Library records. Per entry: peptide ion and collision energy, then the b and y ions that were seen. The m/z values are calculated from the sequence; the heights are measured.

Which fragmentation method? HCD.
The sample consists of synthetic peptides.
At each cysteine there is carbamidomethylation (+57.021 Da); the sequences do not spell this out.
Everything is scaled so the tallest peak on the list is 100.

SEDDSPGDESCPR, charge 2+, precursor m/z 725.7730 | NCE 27
[
917.378,100 [y8+]
459.193,26 [y8++]
534.168,23 [b5+]
217.082,18 [b2+]
1004.410,17 [y9+]
1234.464,12 [y11+]
332.109,10 [b3+]
447.136,10 [b4+]
820.325,10 [y7+]
272.172,8 [y2+]
502.709,8 [y9++]
519.234,8 [y4+]
648.277,8 [y5+]
1119.437,7 [y10+]
432.202,5 [y3+]
763.304,4 [y6+]
617.736,2 [y11++]
803.269,2 [b8+]
]

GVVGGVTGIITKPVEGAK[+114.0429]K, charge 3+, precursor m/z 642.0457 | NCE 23
[
834.986,100 [y16++]
884.520,50 [y17++]
590.358,35 [b13++]
728.430,32 [y13++]
806.475,27 [y15++]
677.906,15 [y12++]
157.097,12 [b2+]
256.166,10 [b3+]
777.964,8 [y14++]
592.854,7 [y10++]
313.187,6 [b4+]
842.473,6 [y7+]
469.277,4 [b6+]
370.208,3 [b5+]
570.325,3 [b7+]
649.396,3 [y11++]
421.740,2 [y7++]
536.311,2 [y9++]
646.352,2 [y5+]
485.788,1 [y8++]
517.309,1 [y4+]
740.430,1 [b9+]
]

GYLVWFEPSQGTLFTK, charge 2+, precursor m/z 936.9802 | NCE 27
[
978.525,100 [y9+]
1440.716,75 [y12+]
1254.636,65 [y11+]
334.176,57 [b3+]
1107.568,39 [y10+]
433.245,19 [b4+]
221.092,17 [b2+]
619.324,16 [b5+]
720.862,6 [y12++]
1539.784,6 [y13+]
666.382,5 [y6+]
895.435,5 [b7+]
147.113,4 [y1+]
248.160,4 [y2+]
395.229,4 [y3+]
]

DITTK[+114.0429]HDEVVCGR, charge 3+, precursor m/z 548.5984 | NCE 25
[
708.338,100 [y11++]
657.815,17 [y10++]
229.118,12 [b2+]
491.239,9 [y4+]
607.291,8 [y9++]
392.171,4 [y3+]
486.222,3 [y8++]
590.308,3 [y5+]
330.166,2 [b3+]
527.744,2 [b8++]
577.278,2 [b9++]
719.350,2 [y6+]
834.377,2 [y7+]
971.436,2 [y8+]
463.222,1 [b7++]
]

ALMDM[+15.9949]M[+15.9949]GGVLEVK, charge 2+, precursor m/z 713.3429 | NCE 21
[
621.282,100 [y11++]
1110.517,27 [y10+]
246.181,26 [y2+]
375.224,23 [y3+]
185.128,18 [b2+]
488.308,18 [y4+]
147.113,16 [y1+]
555.762,14 [y10++]
701.419,14 [y7+]
1180.505,13 [b11+]
1241.557,12 [y11+]
1051.462,11 [b10+]
677.824,10 [y12++]
848.455,10 [y8+]
938.378,10 [b9+]
995.490,9 [y9+]
1279.573,9 [b12+]
316.169,6 [b3+]
431.196,6 [b4+]
498.249,5 [y9++]
725.267,5 [b6+]
578.231,4 [b5+]
644.398,3 [y6+]
587.376,2 [y5+]
782.288,2 [b7+]
839.310,2 [b8+]
]

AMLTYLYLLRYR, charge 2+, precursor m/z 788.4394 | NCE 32
[
203.085,100 [b2+]
175.119,58 [y1+]
687.401,47 [y10++]
883.515,37 [y6+]
417.217,36 [b4+]
316.169,34 [b3+]
630.859,31 [y9++]
338.182,25 [y2+]
996.599,25 [y7+]
752.921,22 [y11++]
1260.710,22 [y9+]
1159.662,20 [y8+]
720.452,19 [y5+]
1238.697,16 [b10+]
580.335,15 [y8++]
1373.794,15 [y10+]
607.367,14 [y4+]
1401.760,12 [b11+]
693.364,10 [b6+]
442.261,9 [y6++]
498.803,9 [y7++]
494.283,8 [y3+]
580.280,7 [b5+]
856.427,5 [b7+]
969.511,4 [b8+]
]

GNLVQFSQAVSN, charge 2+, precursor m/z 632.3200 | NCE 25
[
220.093,100 [y2+]
133.061,49 [y1+]
285.156,43 [b3+]
1044.547,26 [b10+]
880.416,23 [y8+]
945.479,22 [b9+]
384.224,20 [b4+]
605.289,19 [y6+]
1131.579,17 [b11+]
752.357,16 [y7+]
172.072,15 [b2+]
659.351,15 [b6+]
319.161,7 [y3+]
512.283,7 [b5+]
390.198,6 [y4+]
518.257,5 [y5+]
]